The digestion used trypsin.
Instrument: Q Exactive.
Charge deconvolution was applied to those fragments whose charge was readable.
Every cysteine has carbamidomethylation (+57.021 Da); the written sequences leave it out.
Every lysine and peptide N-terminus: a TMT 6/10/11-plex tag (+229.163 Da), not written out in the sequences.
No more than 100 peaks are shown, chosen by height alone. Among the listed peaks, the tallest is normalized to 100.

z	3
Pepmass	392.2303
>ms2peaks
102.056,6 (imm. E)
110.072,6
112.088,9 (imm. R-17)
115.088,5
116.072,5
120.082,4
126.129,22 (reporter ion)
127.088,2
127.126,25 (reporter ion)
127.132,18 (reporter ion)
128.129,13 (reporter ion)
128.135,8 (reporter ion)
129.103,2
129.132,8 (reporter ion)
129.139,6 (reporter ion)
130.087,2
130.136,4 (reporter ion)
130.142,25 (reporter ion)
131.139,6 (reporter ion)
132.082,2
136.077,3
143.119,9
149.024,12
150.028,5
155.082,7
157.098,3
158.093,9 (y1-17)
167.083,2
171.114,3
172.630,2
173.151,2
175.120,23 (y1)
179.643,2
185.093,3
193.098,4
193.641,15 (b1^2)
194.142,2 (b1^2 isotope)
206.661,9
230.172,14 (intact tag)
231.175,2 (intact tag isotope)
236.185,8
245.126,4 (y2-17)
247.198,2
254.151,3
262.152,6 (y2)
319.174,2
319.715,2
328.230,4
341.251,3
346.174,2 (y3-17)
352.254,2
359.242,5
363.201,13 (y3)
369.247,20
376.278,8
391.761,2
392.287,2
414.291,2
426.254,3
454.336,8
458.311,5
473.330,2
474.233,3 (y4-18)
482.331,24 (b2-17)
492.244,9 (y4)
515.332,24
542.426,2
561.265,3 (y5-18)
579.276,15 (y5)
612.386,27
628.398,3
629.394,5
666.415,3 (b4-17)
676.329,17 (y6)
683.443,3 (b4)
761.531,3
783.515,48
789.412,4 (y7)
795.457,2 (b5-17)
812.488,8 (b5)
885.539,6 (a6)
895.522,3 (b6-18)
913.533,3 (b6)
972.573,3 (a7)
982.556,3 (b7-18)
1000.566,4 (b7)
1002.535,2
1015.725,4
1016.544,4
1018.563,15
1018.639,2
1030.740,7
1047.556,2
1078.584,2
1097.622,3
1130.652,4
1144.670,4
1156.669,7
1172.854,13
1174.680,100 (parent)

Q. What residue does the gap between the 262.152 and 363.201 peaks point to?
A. The separation is 101.049, consistent with threonine (T) at residue mass 101.048.

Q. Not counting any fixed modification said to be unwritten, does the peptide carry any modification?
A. No, there is none to report.

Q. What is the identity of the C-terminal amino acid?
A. It is arginine (R).

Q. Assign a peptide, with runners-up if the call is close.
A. RLPSETSR
P(correct): 0.99

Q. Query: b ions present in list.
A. b1, b4, b5, b6 and b7.